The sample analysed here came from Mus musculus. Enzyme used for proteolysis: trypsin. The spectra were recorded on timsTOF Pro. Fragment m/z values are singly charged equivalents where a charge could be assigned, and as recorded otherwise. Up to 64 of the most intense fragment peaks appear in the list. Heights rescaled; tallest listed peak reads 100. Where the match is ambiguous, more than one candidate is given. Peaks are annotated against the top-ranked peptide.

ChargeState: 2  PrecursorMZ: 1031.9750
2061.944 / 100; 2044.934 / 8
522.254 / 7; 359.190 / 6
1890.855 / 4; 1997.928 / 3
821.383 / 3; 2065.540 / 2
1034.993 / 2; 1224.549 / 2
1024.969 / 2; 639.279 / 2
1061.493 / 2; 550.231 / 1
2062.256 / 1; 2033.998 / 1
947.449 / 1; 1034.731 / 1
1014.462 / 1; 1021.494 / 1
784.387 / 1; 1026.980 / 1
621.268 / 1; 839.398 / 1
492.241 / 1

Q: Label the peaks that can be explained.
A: 359.19: y3+ +PDK, 522.25: y4+ +Y, 784.39: y6+ +YV, 947.45: y7+ +Y, 1061.49: y8+ +N, 1224.55: y9+ +Y, 1890.86: y15+, 492.24: b5+, 639.28: b6+ +M[Oxidation], 839.40: b8+ +TV, 621.27: b6-H2O+, 821.38: b8-H2O+

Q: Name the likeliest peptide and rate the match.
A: ATVGYM[Oxidation]TVYNYYVYPDK
Confidence: confident, 99%

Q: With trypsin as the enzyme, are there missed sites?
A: Missed sites: 0.

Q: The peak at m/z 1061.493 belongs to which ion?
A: m/z 1061.493, ion y8+, the last 8 residues (NYYVYPDK), charge 1+.

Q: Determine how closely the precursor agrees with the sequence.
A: Theoretical m/z = 1031.9770, thus error = -1.9 ppm.